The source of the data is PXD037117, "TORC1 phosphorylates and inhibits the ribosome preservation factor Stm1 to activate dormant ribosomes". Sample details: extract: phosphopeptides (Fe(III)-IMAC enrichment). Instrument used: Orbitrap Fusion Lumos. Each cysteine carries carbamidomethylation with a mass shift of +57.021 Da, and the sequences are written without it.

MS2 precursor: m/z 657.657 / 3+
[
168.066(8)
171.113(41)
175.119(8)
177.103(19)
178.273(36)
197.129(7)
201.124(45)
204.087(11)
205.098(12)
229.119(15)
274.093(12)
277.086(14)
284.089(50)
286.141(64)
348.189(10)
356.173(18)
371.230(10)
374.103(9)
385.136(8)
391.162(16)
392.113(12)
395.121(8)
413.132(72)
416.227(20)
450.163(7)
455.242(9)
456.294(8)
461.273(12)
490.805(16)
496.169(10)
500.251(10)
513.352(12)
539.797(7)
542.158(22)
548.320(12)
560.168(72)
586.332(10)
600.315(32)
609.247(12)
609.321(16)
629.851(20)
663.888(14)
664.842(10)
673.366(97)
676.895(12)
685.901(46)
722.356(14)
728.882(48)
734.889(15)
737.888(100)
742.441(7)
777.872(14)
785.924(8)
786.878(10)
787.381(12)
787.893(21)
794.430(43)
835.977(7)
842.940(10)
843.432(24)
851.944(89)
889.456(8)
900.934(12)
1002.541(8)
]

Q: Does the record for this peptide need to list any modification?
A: Yes: phosphorylation on S9.

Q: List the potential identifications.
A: {"GLDIESYDS[Phospho]LERPLRK": "99%"}

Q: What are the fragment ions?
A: {"b2": 171.11, "int(LD-CO)": 201.12, "int(LD)": 229.12, "b3": 286.14, "y7++": 456.29, "y8-H3PO4++": 490.81, "y4": 513.35, "y8++": 539.80, "y9-H3PO4++": 548.32, "y10-H3PO4++": 629.85, "y11-H3PO4++": 673.37, "y11++": 722.36, "y12-H3PO4++": 737.89, "y12-H2O++": 777.87, "y12++": 786.88, "y12++ iso1": 787.38, "y12++ iso2": 787.89, "y13-H3PO4++": 794.43, "y14-H3PO4++": 851.94, "y14++": 900.93}

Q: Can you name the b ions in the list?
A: b2 and b3.

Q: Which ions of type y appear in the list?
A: y4, y7, y8, y11, y12 and y14.